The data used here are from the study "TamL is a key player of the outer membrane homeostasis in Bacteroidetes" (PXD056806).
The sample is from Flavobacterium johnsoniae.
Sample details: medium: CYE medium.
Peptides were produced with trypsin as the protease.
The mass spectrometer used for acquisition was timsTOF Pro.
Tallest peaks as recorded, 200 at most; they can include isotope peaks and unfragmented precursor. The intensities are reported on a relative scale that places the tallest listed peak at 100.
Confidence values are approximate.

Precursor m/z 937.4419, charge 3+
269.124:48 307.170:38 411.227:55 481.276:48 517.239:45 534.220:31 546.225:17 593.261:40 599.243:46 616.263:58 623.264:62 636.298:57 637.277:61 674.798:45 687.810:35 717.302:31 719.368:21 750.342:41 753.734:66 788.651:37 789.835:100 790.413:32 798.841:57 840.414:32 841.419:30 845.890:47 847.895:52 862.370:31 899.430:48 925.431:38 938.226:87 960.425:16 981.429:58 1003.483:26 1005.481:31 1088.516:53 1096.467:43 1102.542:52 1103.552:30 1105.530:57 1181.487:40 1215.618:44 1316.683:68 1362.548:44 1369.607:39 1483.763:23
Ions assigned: y3 = 411.227 | y7 = 840.414 | y8 = 1003.483 | y9 = 1102.542 | y10 = 1215.618 | y11 = 1316.683 | b6 = 636.298 | b7 = 750.342 | b11 = 1181.487 | y13-18 = 1483.763 | b5-18 = 517.239 | b8-17 = 862.370 | y7+i = 841.419 | y9+i = 1103.552
Suggested sequence: QAFSTTNETNSQGQTIVYDNSLTYK
Reliability: 90%
Modified residues: none | Theoretical neutral mass: 2809.3042 Da | Precursor error: -0.1 ppm | Backbone bonds with an ion: 9 of 24 | Species: Flavobacterium johnsoniae | Residues the ladder does not order: Q1-T6, E8-S11, Q12-Q14, D19-L22, T23-K25